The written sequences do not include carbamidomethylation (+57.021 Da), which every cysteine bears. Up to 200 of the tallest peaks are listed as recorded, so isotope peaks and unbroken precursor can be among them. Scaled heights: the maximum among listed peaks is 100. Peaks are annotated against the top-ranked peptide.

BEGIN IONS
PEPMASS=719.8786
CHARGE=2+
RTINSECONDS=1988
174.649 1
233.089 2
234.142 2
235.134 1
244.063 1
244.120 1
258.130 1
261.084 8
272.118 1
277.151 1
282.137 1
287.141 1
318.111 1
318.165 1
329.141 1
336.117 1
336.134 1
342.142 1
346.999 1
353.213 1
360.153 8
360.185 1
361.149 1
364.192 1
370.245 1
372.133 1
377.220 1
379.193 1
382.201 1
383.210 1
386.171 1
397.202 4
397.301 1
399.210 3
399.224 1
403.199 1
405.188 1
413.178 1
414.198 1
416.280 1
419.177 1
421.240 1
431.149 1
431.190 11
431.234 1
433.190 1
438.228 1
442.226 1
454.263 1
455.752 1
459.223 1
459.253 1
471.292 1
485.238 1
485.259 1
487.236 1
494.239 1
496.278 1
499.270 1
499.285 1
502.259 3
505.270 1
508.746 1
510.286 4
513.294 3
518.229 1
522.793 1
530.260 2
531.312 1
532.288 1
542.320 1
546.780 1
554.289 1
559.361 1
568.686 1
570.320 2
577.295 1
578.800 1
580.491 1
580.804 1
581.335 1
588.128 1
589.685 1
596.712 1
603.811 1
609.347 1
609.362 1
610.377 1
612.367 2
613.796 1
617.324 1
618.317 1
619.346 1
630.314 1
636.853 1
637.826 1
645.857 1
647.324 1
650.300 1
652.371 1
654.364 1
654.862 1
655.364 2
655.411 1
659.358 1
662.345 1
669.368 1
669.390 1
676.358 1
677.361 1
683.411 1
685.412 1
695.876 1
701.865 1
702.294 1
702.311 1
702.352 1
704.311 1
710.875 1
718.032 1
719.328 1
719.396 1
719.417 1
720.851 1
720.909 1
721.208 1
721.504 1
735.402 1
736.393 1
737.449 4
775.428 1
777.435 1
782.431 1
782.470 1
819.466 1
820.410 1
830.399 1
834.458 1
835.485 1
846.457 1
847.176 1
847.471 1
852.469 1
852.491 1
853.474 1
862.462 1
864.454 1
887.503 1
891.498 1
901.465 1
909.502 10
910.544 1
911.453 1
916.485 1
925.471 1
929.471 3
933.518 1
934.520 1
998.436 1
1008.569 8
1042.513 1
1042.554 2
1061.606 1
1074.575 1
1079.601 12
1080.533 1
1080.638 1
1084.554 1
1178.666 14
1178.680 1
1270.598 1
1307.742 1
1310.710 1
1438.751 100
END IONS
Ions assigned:
233.09	a2
234.14	y2
261.08	b2
342.14	b3-H2O
360.15	b3
379.19	y3-H2O
397.20	y3
403.20	a4
413.18	b4-H2O
431.19	b4
496.28	y9-NH3^2
510.29	y4
530.26	b5
609.36	y5
637.83	b12-H2O^2
645.86	y12-NH3^2
654.36	y12^2
654.86	y12^2 M+1
655.36	y12^2 M+2
702.31	b7
710.88	precursor-H2O^2
737.45	y6
830.40	b8
834.46	y7-H2O
852.47	y7
891.50	y8-H2O
909.50	y8
911.45	b9-H2O
929.47	b9
1008.57	y9
1042.55	b10
1061.61	y10-H2O
1079.60	y10
1178.67	y11
1438.75	precursor
Best hit: MEVAVGDKVIYSK - near certain
Modified residues: none
Elemental formula: C64H107N15O20S
Monoisotopic mass: 1437.7538 Da
Intensity explained: 75%
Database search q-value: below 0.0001
Order not fixed by the main ion series: S12-K13

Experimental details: Protein digestion was performed with trypsin.